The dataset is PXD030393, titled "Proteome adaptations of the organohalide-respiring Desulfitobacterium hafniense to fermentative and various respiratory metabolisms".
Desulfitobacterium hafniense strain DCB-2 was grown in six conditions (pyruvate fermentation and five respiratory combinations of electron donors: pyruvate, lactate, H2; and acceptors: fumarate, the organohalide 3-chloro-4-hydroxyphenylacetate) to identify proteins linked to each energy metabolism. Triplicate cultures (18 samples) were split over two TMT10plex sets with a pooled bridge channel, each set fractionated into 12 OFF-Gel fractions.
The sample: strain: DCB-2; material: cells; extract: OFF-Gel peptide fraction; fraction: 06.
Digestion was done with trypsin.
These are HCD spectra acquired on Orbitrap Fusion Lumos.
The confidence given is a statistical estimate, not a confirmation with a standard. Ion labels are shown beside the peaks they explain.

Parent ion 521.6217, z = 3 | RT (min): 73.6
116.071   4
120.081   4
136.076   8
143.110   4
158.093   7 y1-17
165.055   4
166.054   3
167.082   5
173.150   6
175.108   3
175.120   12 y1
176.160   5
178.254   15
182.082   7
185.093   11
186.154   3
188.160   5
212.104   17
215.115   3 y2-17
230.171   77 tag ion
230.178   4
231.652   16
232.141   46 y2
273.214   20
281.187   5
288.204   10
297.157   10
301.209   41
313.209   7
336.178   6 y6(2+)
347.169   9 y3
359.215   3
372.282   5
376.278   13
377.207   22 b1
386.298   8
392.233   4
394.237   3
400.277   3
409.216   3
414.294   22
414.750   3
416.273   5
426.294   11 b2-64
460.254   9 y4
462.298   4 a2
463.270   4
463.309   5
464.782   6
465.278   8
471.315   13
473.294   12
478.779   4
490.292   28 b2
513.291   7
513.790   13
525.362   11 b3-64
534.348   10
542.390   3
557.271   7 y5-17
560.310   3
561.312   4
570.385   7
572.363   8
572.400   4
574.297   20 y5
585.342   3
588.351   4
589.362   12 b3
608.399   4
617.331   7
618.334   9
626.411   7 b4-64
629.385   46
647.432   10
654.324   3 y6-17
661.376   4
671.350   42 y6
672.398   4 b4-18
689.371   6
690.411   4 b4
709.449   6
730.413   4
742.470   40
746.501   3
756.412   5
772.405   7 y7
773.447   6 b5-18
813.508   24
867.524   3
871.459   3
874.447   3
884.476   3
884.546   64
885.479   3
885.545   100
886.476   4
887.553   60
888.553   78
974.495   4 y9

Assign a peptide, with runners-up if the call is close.
[+229.1629]-M[+15.9949]IVTTTPNIDGR (99%)

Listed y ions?
y1, y2, y3, y4, y5, y6, y7 and y9.

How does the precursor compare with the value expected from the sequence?
The error is +6.1 ppm, given a calculated m/z of 521.6185.